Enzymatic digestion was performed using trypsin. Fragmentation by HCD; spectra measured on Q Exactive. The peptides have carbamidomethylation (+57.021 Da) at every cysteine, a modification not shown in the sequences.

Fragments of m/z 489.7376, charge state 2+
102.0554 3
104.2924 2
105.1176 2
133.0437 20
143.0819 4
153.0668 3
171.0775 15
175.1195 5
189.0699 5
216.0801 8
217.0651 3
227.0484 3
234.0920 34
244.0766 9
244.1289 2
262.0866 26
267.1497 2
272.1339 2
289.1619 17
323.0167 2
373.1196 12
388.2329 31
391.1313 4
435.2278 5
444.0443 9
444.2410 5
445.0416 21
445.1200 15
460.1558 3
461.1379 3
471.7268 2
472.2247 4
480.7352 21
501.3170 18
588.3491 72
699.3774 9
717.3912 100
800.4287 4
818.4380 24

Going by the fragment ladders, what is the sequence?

The precursor at m/z 489.7376 with charge 2+ has a neutral mass of 977.461 Da.

y-ion ladder, read starting at the C-terminus, from H2O plus a proton (19.018):
y1 175.1195: +156.1017 = R
y2 289.1619: +114.0424 = N
y3 388.2329: +99.0710 = V
y4 501.3170: +113.0841 = L/I
y5 588.3491: +87.0321 = S
y6 717.3912: +129.0421 = E
y7 818.4380: +101.0468 = T
Final y -> MH+: 160.03 = C(+57.02)

b series, read from the N-terminus, starting from a proton (1.007):
b2 262.0866: +261.0793 = possibly C(+57.02) + T, or M(+15.99) + N (order not shown)
b3 391.1313: +129.0447 = E

The spectrum is assigned to CTESLVNR, calculated mass 977.460 Da. These steps cannot tell L from I.

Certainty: secure
Marked peaks:
102.0554  Imm-E
133.0437  a1+
175.1195  y1+
234.0920  a2+
244.0766  b2-H2O+
262.0866  b2+
272.1339  y2-NH3+
289.1619  y2+
373.1196  b3-H2O+
388.2329  y3+
391.1313  b3+
460.1558  b4-H2O+
480.7352  p-H2O++
501.3170  y4+
588.3491  y5+
699.3774  y6-H2O+
717.3912  y6+
800.4287  y7-H2O+
818.4380  y7+